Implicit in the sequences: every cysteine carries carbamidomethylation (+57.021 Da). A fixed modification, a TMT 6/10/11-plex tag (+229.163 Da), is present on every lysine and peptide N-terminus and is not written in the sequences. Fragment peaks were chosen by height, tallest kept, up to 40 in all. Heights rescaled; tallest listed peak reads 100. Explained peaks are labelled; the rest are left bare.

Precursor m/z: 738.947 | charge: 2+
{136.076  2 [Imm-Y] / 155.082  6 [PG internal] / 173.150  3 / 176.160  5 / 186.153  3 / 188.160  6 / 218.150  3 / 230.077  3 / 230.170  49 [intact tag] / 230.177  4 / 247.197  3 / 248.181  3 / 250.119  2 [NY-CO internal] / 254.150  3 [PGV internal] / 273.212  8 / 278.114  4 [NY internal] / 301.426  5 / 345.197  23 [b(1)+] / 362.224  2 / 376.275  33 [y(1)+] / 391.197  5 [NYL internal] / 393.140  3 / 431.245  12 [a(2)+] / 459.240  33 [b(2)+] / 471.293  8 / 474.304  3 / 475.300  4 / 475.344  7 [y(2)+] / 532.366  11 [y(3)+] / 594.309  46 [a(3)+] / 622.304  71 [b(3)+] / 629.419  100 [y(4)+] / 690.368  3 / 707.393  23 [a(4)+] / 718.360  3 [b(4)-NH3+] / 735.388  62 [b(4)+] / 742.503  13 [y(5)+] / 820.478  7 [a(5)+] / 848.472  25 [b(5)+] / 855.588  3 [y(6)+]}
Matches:
1. DNYLLPGVK [99%]
Molecular formula: C63[13C]8H115N13[15N]2O18; Calculated monoisotopic mass: 1475.8754 Da; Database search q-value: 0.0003; Taxon: Mus musculus; Neutral mass: 1475.879 Da

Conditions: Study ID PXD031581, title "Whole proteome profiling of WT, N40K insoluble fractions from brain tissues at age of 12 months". The sample was obtained from Mus musculus. Recorded for this sample: run type: fraction series; material: hippocampus; time: 12 months of age; extract: RIPA-insoluble fraction (8 M urea, 2% SDS); tmt mix: wild type and N40K transgenic; fraction: 15. Peptides were produced with trypsin as the protease. Acquisition details: instrument Q Exactive HF, fragmentation HCD.